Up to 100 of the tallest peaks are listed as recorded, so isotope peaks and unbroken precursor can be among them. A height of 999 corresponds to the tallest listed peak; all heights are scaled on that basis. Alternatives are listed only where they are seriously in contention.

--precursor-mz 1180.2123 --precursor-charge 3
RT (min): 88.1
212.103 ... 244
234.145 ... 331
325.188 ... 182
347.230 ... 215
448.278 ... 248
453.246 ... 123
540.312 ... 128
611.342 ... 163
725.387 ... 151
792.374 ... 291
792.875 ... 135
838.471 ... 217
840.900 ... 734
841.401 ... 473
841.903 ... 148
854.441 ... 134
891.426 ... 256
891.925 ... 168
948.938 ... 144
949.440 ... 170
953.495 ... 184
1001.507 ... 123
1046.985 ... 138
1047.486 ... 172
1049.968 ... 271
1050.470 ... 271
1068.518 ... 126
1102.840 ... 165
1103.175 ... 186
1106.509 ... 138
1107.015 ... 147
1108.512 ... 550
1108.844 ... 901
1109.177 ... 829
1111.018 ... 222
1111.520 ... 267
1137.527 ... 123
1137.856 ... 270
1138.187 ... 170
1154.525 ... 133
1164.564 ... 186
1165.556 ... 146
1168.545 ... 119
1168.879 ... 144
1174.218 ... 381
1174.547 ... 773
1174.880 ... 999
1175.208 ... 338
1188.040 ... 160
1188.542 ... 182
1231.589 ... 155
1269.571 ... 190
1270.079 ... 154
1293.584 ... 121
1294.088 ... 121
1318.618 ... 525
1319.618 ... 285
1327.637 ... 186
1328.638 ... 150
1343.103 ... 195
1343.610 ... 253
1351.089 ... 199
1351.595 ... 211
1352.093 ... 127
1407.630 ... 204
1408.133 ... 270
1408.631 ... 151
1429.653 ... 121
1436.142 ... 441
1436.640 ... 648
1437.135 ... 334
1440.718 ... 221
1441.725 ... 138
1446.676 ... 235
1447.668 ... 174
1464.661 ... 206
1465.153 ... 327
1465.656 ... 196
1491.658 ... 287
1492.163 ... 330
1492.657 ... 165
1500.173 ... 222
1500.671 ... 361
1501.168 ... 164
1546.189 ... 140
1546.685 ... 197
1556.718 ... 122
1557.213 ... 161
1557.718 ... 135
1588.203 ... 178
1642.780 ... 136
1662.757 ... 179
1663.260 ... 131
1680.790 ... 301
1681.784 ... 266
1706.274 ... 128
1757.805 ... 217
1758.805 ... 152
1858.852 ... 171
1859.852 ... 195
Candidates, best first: {"KSPNIQGEFYYISDDTPHQSYDDLNYTLSK": 0.99}
Modifications: none | Chemical formula: C158H228N38O55 | Monoisotopic mass: 3537.6212 Da | Bond coverage: 26 of 29 | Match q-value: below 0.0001
Ions assigned: 1174.880 = precursor-H2O 3+ M+2; 1108.844 = y28 3+ M+1; 1109.177 = y28 3+ M+2; 1174.547 = precursor-H2O 3+ M+1; 840.900 = y14 2+; 1436.640 = y24 2+ M+1; 1108.512 = y28 3+; 1318.618 = y11; 841.401 = y14 2+ M+1; 1436.142 = y24 2+; 1174.218 = precursor-H2O 3+; 1500.671 = y25 2+ M+1; 1175.208 = precursor-H2O 3+ M+3; 1437.135 = y24 2+ M+2; 234.145 = y2; 1492.163 = y25-NH3 2+ M+1; 1465.153 = b25 2+ M+1; 1680.790 = y14; 792.374 = y13 2+; 1491.658 = y25-NH3 2+; 1319.618 = y11 M+1; 1049.968 = y18 2+; 1050.470 = y18 2+ M+1; 1137.856 = y29 3+ M+1; 1408.133 = b24 2+ M+1; 1111.520 = b19 2+ M+1; 1681.784 = y14 M+1; 891.426 = y15 2+; 1343.610 = y22 2+ M+1; 448.278 = y4; 212.103 = internal-PN; 1446.676 = y12; 1111.018 = b19 2+; 1500.173 = y25 2+; 1440.718 = b12; 838.471 = y7; 1757.805 = b15; 347.230 = y3; 1351.595 = b23 2+ M+1; 1464.661 = b25 2+; 1407.630 = b24 2+; 1351.089 = b23 2+; 1546.685 = b26 2+ M+1; 1465.656 = b25 2+ M+2; 1343.103 = y22 2+; 1859.852 = b16 M+1; 1269.571 = y21 2+; 1327.637 = b11; 1164.564 = b10; 953.495 = y8; 325.188 = internal-PNI; 1188.542 = y20 2+ M+1; 1447.668 = y12 M+1; 1047.486 = b18 2+ M+1; 1858.852 = b16; 1138.187 = y29 3+ M+2; 949.440 = y16 2+ M+1; 891.925 = y15 2+ M+1; 1492.657 = y25-NH3 2+ M+2; 1501.168 = y25 2+ M+2; 611.342 = y5; 1557.213 = y26 2+ M+1; 1188.040 = y20 2+; 1231.589 = y10; 1270.079 = y21 2+ M+1; 1758.805 = b15 M+1; 1408.631 = b24 2+ M+2; 725.387 = b7; 1328.638 = b11 M+1; 841.903 = y14 2+ M+2; 1107.015 = y19 2+ M+1; 1165.556 = b10 M+1; 948.938 = y16 2+; 1546.189 = b26 2+; 1106.509 = y19 2+; 1046.985 = b18 2+; 1441.725 = b12 M+1; 1642.780 = b14; 792.875 = y13 2+ M+1; 1557.718 = y26 2+ M+2; 854.441 = b8; 1154.525 = b20 2+; 540.312 = b5; 1352.093 = b23 2+ M+2; 1068.518 = y9; 1001.507 = b9; 453.246 = internal-PNIQ; 1137.527 = y29 3+; 1556.718 = y26 2+; 1293.584 = b22 2+; 1294.088 = b22 2+ M+1; 1429.653 = y12-NH3

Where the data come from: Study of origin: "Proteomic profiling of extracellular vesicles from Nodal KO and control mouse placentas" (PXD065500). organism=Mus musculus. The protease here was trypsin. The instrument in this experiment was Orbitrap Fusion.